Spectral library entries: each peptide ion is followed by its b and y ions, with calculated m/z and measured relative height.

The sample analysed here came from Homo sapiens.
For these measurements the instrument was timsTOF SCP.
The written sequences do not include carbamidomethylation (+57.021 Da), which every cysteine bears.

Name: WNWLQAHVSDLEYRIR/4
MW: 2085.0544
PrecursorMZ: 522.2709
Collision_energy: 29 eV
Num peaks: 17
288.203 21 y2
301.130 23 b2
304.187 36 y4(2+)
425.251 30 y6(2+)
482.764 35 y7(2+)
518.262 67 b8(2+)
526.280 41 y8(2+)
575.814 44 y9(2+)
607.367 15 y4
644.344 48 y10(2+)
679.862 28 y11(2+)
728.352 9 b5
743.892 100 y12(2+)
800.434 79 y13(2+)
849.494 25 y6
1035.516 9 b8
1051.553 5 y8

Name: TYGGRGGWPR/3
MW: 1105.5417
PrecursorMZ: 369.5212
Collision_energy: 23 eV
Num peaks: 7
272.172 49 y2
325.156 11 b7(2+)
421.723 100 y8(2+)
458.251 16 y3
503.254 53 y9(2+)
515.273 18 y4
572.294 29 y5

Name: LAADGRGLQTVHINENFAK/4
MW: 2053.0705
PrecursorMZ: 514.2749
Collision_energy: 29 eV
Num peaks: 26
218.150 66 y2
240.134 16 y4(2+)
292.661 100 b6(2+)
365.218 33 y3
418.219 21 y7(2+)
479.261 47 y4
486.749 79 y8(2+)
536.283 45 y9(2+)
541.801 7 b11(2+)
608.304 54 y5
610.331 46 b12(2+)
641.337 32 b7
722.347 87 y6
723.894 43 b14(2+)
754.421 46 b8
788.416 51 b15(2+)
835.431 72 y7
842.450 53 y15(2+)
845.437 26 b16(2+)
954.490 24 b18(2+)
972.490 40 y8
983.527 17 b10
1071.558 15 y9
1082.595 26 b11
1172.606 15 y10
1470.770 28 y13

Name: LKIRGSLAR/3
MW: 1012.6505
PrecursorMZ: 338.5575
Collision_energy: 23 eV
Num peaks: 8
246.156 57 y2
330.201 33 y6(2+)
359.240 70 y3
386.743 18 y7(2+)
446.272 50 y4
450.791 100 y8(2+)
503.294 30 y5
655.425 29 b6

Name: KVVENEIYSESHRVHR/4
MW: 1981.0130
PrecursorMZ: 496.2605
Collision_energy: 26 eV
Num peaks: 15
327.239 12 b3
396.223 17 y6(2+)
411.246 17 y3
456.282 17 b4
460.744 32 y7(2+)
504.260 51 y8(2+)
567.347 3 y4
570.325 27 b5
585.792 100 y9(2+)
639.814 11 b11(2+)
642.334 50 y10(2+)
699.367 20 b6
812.451 13 b7
828.398 14 y13(2+)
920.481 13 y7

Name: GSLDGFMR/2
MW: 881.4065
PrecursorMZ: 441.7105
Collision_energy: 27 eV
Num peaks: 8
258.145 25 b3
306.159 49 y2
373.172 32 b4
453.228 30 y3
510.249 40 y4
625.276 100 y5
738.360 32 y6
825.392 19 y7

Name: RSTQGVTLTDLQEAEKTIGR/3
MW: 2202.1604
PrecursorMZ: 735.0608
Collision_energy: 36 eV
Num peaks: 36
232.140 17 y2
244.140 27 b2
345.188 48 b3
345.224 45 y3
352.208 55 y6(2+)
365.696 50 b7(2+)
387.727 96 y7(2+)
422.238 33 b8(2+)
446.272 86 y4
452.248 44 y8(2+)
472.762 61 b9(2+)
473.247 45 b4
516.278 95 y9(2+)
530.268 42 b5
530.275 81 b10(2+)
572.820 45 y10(2+)
574.367 65 y5
586.817 54 b11(2+)
629.337 87 b6
630.333 63 y11(2+)
650.846 37 b12(2+)
680.857 72 y12(2+)
703.410 99 y6
715.368 51 b13(2+)
730.384 100 b7
737.399 25 y13(2+)
774.447 43 y7
787.923 35 y14(2+)
843.468 25 b8
903.489 49 y8
944.516 21 b9
1031.548 64 y9
1059.543 63 b10
1144.632 17 y10
1172.627 17 b11
1300.686 25 b12

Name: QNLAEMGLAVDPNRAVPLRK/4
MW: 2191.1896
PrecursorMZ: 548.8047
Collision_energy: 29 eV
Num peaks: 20
303.214 20 y2
342.232 22 y6(2+)
356.193 3 b3
416.298 11 y3
427.230 30 b4
513.351 22 y4
525.830 100 y9(2+)
556.273 18 b5
583.344 22 y10(2+)
632.878 30 y11(2+)
668.396 41 y12(2+)
683.456 24 y6
687.313 18 b6
724.938 25 y13(2+)
744.334 38 b7
753.449 32 y14(2+)
818.969 18 y15(2+)
857.419 8 b8
883.491 20 y16(2+)
945.499 19 b18(2+)

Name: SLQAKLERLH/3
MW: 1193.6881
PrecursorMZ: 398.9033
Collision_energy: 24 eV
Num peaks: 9
398.245 100 y6(2+)
425.262 58 y3
433.764 92 y7(2+)
497.793 85 y8(2+)
554.305 42 y4
554.335 85 y9(2+)
667.389 89 y5
795.484 69 y6
866.521 82 y7

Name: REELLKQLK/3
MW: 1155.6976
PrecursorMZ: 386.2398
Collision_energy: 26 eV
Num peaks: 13
260.197 22 y2
286.151 18 b2
315.221 22 y5(2+)
385.232 15 b6(2+)
388.255 15 y3
415.194 100 b3
449.261 17 b7(2+)
516.350 50 y4
528.278 42 b4
629.434 25 y5
641.362 22 b5
769.457 18 b6
897.515 6 b7